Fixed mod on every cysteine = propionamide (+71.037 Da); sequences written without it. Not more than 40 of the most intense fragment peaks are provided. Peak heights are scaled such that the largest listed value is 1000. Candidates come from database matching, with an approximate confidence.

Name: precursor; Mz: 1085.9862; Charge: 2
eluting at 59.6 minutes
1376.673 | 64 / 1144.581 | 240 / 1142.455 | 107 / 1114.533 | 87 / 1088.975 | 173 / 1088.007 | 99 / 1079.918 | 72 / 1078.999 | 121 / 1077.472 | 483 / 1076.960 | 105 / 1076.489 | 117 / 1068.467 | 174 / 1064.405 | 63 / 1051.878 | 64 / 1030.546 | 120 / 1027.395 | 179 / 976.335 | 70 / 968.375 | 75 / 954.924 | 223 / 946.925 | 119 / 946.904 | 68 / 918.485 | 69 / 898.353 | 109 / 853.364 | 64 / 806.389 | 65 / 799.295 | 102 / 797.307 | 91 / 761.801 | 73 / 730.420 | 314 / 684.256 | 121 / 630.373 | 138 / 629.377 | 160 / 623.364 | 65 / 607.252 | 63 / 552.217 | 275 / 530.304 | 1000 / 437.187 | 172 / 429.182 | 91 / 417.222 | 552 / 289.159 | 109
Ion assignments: 289.16 y2; 417.22 y3; 530.30 y4; 629.38 y5; 730.42 y6; 1030.55 y9; 1144.58 y10; 954.92 y16^2; 437.19 b3; 552.22 b4; 797.31 b6; 898.35 b7; 1027.40 b8; 1076.96 precursor-H2O^2; 1077.47 precursor-NH3^2
Call: VYCDMNTENGGWTVIQNR
Assignment confidence: very strong
Monoisotopic mass: 2169.9572 Da | Intensity explained: 64% | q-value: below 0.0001 | Taxon: Homo sapiens

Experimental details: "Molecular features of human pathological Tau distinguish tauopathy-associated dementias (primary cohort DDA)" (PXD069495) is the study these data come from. The sample under study is from Homo sapiens. Conditions of this sample: material: cerebral cortex; clinical group: Alzheimer disease; extract: sarkosyl-insoluble fraction. Protease used: trypsin. Tandem mass spectra were obtained on timsTOF Pro.